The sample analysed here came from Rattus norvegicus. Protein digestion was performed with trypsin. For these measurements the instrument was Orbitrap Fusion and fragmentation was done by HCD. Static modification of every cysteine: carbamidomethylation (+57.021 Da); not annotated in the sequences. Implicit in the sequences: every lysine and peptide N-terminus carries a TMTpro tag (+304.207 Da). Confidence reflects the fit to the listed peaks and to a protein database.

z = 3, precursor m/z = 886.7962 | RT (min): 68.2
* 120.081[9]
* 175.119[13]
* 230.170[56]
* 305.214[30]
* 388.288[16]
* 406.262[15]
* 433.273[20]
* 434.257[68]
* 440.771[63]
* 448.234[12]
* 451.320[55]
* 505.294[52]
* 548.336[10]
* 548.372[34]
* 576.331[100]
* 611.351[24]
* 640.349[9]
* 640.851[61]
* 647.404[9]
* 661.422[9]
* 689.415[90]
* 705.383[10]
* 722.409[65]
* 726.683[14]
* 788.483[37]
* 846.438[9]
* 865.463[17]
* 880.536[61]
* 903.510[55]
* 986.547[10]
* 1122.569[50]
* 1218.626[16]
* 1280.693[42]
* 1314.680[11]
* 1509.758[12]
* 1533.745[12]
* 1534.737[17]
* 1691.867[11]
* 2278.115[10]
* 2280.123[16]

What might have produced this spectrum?
EAALVDM(ox)VNDGVEDLRCK
How sure: high

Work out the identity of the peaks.
  451.320 y1
  611.351 y2
  880.536 y4
  440.771 y4++
  1280.693 y8
  640.851 y8++
  1509.758 y10
  434.257 b1
  505.294 b2
  576.331 b3
  689.415 b4
  788.483 b5
  903.510 b6
  1691.867 y12-CH4SO
  986.547 b7-CH4SO
  1314.680 b10-CH4SO
  406.262 a1
  548.336 a3
  661.422 a4
  865.463 prec-CH4SO+++
  305.214 whole tag

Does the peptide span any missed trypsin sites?
It contains 1, located after R16.

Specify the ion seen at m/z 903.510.
What appears at m/z 903.510 is b6, namely the first 6 residues (EAALVD), charge 1+.